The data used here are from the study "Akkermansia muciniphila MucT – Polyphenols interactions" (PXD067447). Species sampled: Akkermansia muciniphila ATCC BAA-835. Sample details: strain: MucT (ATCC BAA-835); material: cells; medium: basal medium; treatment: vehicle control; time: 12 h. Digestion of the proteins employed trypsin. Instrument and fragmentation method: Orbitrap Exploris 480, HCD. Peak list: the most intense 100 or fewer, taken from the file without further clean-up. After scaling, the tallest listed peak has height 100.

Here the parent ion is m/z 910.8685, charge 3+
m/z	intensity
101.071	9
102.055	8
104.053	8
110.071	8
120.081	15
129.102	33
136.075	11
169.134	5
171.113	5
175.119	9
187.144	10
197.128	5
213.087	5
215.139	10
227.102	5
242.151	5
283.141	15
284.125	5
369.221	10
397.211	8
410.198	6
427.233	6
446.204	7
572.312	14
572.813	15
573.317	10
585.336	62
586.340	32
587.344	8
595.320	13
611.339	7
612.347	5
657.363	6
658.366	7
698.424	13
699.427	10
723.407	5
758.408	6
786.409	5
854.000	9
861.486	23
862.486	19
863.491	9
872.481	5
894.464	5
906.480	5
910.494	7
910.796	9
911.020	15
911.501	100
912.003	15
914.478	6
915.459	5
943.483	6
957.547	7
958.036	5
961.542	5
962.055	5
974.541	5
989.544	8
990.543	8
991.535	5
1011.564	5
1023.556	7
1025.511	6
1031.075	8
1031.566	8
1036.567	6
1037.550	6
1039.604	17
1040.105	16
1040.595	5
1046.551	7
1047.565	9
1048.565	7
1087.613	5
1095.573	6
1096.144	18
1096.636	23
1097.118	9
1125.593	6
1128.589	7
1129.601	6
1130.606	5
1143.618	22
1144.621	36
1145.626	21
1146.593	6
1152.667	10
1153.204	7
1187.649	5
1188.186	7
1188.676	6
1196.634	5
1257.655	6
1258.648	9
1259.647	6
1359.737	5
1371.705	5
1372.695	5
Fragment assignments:
| m/z | ion |
|---|---|
| 101.071 | imm(Q) |
| 110.071 | imm(H) |
| 136.075 | imm(Y) |
| 171.113 | b2 |
| 175.119 | y1 |
| 242.151 | b3 |
| 410.198 | b5-NH3 |
| 427.233 | b5 |
| 861.486 | y16++ |
| 961.542 | y18++ |
| 1031.075 | y20-NH3++ |
| 1037.550 | y8-NH3 |
| 1039.604 | y20++ |
| 1040.105 | y20++ isotope |
| 1087.613 | y21-NH3++ |
| 1096.144 | y21++ |
| 1125.593 | y9 |
| 1152.667 | y22++ |
| 1188.186 | y23++ |
| 1196.634 | y10 |
Leading candidate: LGANAILGVSLALAKAAAAQLHQPLYR [99%]
Modified residues: none | Molecular formula: C124H208N36O33 | Matched intensity: 17% | Bond coverage: 11 of 26 | Protein's organism: Akkermansia muciniphila | Order taken from the database: L1-G2, G8-V9, S10-L11, A12-A17, A19-Y26
Another precursor seems to contribute: ITPEGIFIEQLETNPGQYIPEALR, charge 3, m/z 910.15; its peaks: b2 215.139, y5 585.336, b6 611.339, b7 758.408, y8 989.544, b10 1128.589, y10 1143.618, y11 1257.655